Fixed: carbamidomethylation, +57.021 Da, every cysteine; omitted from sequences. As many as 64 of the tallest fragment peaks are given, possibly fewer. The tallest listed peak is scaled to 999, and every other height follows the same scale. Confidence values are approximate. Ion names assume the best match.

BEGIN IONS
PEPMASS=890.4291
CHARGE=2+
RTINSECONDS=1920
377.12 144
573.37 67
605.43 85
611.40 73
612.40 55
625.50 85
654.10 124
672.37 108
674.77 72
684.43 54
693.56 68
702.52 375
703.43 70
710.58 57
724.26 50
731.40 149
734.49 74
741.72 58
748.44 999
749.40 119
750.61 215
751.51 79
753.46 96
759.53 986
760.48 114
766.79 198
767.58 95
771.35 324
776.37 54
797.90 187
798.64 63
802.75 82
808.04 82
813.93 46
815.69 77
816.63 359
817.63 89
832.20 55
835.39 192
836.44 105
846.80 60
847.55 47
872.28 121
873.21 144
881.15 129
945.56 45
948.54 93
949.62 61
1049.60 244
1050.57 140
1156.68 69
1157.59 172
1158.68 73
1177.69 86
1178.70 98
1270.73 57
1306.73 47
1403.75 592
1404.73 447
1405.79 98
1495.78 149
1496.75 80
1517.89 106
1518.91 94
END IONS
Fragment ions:
y5 605.43
y6 734.49
y7 835.39
y8 948.54
y9 1049.60
y10 1177.69
y11 1306.73
y11^2+ 654.10
y12 1403.75
y12^2+ 702.52
y13 1517.89
y13^2+ 759.53
b3 377.12
b6 731.40
b8 945.56
y12-H2O^2+ 693.56
y13-H2O^2+ 750.61
b10-H2O 1157.59
y7 13C 836.44
y8 13C 949.62
y9 13C 1050.57
y12 13C 1404.73
y13 13C 1518.91
Putative peptide: YVNPEQTLTEEEVTK, fairly confident
PTMs: none | Chemical formula: C77H122N18O30 | Mass error: -7.7 ppm | Share of listed intensity explained: 48% | Protein's organism: Bacillus subtilis | Observed mass: 1778.844 Da | Peptide ends: one end was not made by the enzyme

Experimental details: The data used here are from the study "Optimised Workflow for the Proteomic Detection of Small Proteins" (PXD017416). organism=Bacillus subtilis subsp. subtilis str. 168. Experimental condition: strain: 168 trp+; material: cells (intracellular proteins); extract: Lys-C digest; method: LTQ Orbitrap Elite, CID. Fragmentation was done with CID. The fragment scans are low resolution (about ±0.5 m/z).